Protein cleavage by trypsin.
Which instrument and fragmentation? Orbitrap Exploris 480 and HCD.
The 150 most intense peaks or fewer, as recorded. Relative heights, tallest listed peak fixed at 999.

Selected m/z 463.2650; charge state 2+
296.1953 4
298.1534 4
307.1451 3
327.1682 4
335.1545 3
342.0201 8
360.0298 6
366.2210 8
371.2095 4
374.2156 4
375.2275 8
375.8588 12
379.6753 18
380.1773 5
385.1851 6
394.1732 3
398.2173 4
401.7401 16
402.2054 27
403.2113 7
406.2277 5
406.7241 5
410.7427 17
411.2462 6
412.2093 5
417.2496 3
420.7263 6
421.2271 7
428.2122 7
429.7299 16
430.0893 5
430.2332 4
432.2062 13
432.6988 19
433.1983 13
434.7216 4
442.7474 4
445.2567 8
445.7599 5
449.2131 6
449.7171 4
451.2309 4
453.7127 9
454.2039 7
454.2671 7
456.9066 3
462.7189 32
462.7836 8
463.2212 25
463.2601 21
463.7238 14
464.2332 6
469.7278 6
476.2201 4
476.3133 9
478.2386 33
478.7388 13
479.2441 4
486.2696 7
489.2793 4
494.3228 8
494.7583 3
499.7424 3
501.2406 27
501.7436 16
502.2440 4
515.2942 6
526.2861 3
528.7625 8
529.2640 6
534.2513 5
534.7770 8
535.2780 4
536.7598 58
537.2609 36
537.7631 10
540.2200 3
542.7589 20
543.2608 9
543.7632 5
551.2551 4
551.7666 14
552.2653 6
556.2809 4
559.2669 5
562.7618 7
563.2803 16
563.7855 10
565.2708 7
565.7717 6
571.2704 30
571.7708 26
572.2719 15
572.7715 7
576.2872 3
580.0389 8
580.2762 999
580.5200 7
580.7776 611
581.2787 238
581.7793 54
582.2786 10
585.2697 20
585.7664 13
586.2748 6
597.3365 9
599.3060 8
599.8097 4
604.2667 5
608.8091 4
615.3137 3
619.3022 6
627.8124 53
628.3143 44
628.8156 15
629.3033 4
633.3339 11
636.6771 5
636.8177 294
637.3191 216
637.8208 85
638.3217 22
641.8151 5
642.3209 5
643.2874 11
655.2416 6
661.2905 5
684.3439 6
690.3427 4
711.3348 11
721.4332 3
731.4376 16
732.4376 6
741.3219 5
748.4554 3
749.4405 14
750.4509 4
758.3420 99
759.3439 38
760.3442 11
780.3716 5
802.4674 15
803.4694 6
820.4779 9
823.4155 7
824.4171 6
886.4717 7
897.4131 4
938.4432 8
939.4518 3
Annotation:
mz,ion
366.2210,y(7)++
454.2671,p-H2O++
580.2762,b(6)
581.2787,b(6) isotope
582.2786,b(6) 2nd isotope
731.4376,y(7)
732.4376,y(7) isotope
Proposed sequence: GHAADKKAK (confidence 0.45)
Measured neutral mass: 924.515 Da